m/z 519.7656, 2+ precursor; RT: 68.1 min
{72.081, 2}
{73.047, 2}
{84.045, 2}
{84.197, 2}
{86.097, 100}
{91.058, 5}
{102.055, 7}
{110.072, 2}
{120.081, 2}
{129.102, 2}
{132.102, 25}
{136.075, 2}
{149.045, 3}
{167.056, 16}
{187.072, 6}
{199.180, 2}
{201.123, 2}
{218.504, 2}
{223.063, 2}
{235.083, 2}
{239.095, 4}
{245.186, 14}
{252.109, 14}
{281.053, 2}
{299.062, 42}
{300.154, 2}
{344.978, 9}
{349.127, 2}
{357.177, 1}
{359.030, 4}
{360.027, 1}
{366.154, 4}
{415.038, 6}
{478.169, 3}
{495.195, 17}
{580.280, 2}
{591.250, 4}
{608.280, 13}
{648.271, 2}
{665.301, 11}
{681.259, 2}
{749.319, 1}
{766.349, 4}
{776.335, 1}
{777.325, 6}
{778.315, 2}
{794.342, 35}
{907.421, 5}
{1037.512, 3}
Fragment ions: 132.102 y1, 245.186 y2, 252.109 b2, 366.154 b3, 495.195 b4, 608.280 b5, 665.301 b6, 794.342 b7, 907.421 b8, 235.083 b2-NH3, 349.127 b3-NH3, 478.169 b4-NH3, 239.095 b4-H2O 2+, 591.250 b5-NH3, 648.271 b6-NH3, 776.335 b7-H2O, 580.280 a5, 766.349 a7, 187.072 internal GE, 300.154 internal EIG, 357.177 internal NEI, 84.045 immonium E-H2O, 86.097 immonium L/I, 102.055 immonium E, 110.072 immonium H
Matches:
- NHNEIGELI (0.99)
Modified residues: none; Molecular formula: C44H71N13O16; Calculated mass: 1037.5142 Da; Error: +2.4 ppm; Explained intensity: 70%; Backbone bonds with an ion: 7 of 8; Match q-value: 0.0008; Protein match: U5 small nuclear ribonucleoprotein 200 kDa helicase (SNRNP200, O75643)

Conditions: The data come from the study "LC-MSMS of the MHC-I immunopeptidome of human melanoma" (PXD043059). Organism: Homo sapiens. Experimental condition: extract: MHC class I immunoprecipitated peptides. No enzymatic digestion preceded the measurement of these peptides. Recorded on orbitrap.